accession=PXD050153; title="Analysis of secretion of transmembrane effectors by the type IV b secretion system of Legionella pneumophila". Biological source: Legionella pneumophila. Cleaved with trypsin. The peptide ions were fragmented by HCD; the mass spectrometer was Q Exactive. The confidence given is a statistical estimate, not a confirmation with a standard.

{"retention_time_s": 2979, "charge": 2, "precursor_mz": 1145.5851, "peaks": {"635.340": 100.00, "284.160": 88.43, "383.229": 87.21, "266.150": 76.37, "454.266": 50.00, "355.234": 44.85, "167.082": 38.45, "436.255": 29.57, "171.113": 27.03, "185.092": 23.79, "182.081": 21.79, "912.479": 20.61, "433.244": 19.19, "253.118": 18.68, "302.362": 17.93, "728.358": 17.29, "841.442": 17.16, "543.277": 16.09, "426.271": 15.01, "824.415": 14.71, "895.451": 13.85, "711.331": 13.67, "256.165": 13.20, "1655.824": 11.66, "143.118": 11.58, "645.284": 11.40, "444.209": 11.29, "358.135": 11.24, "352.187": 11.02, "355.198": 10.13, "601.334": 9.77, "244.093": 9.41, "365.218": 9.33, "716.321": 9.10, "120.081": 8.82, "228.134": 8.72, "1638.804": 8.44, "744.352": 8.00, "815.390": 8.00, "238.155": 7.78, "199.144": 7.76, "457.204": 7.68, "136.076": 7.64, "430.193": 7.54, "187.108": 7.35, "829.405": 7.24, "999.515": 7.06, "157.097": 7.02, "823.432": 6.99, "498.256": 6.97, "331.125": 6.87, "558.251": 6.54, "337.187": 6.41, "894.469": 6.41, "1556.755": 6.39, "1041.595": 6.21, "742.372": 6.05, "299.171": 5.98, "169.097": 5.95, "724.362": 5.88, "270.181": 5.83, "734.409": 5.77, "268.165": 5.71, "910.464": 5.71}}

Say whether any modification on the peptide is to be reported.
No.

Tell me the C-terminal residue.
Y = tyrosine.

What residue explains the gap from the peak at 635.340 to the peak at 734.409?
The peaks are 99.069 apart, matching valine (V) with residue mass 99.068.

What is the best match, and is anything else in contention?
{"VSENLGQLASSLNQDVPSVVAY": "99%"}

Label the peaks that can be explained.
imm(Y) 136.076, b2-H2O 169.097, y1 182.081, b2 187.108, y2 253.118, VPS-H2O internal 266.150, VVA internal 270.181, VPS internal 284.160, LGQ internal 299.171, SEN internal 331.125, y3 352.187, NQD internal 358.135, VPSV internal 383.229, b4 430.193, y4-H2O 433.244, SENL internal 444.209, PSVVA internal 454.266, NQDV internal 457.204, b5 543.277, y6 635.340, b7-NH3 711.331, b7 728.358, y7 734.409, b8-H2O 823.432, b8-NH3 824.415, b8 841.442, b9-H2O 894.469, b9-NH3 895.451, b9 912.479, b10 999.515, b15 1556.755, b16-NH3 1638.804, b16 1655.824

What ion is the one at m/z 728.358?
m/z 728.358 is b7: the first 7 residues (VSENLGQ), charge 1+.

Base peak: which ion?
The identity of the m/z 635.340 peak is y6: the last 6 residues (PSVVAY), charge 1+.